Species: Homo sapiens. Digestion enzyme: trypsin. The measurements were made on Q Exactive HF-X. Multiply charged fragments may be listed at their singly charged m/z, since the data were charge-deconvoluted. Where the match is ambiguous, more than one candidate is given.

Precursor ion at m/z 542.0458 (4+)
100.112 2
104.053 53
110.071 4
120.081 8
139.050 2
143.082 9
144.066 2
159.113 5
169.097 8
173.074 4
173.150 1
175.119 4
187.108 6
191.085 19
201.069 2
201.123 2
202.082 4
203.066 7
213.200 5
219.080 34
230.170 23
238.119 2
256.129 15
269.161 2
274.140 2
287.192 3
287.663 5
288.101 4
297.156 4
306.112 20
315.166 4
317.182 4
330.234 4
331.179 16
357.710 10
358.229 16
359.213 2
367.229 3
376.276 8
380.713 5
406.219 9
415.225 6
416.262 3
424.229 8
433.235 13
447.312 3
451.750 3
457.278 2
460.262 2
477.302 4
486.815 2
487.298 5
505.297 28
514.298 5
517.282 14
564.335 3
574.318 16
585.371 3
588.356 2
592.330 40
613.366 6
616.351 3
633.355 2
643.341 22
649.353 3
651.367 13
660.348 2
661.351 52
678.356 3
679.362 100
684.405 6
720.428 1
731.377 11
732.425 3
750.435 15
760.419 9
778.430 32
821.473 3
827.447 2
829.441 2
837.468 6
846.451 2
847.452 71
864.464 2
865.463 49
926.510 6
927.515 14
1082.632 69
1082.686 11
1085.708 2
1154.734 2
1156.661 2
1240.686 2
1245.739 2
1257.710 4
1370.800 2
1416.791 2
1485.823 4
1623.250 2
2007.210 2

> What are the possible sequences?
1) [TMT6plex]-ETGVDLTK[TMT6plex]DNM[Oxidation]ALQR (confidence 0.99)

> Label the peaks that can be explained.
104.053: imm. M
175.119: y1
230.170: intact tag
359.213: b1
416.262: y3
460.262: b2
487.298: y4
517.282: b3
588.356: a4
616.351: b4
731.377: b5
1156.661: y8-CH4SO
1257.710: y9-CH4SO
1370.800: y10-CH4SO
1416.791: y10-H2O
1485.823: y11-CH4SO

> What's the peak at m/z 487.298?
The signal at m/z 487.298 is annotated y4: the last 4 residues (ALQR), charge 1+.

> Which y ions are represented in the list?
y1, y3 and y4.

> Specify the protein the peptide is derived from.
Stress-70 protein, mitochondrial (HSPA9, P38646), residues 293 to 307.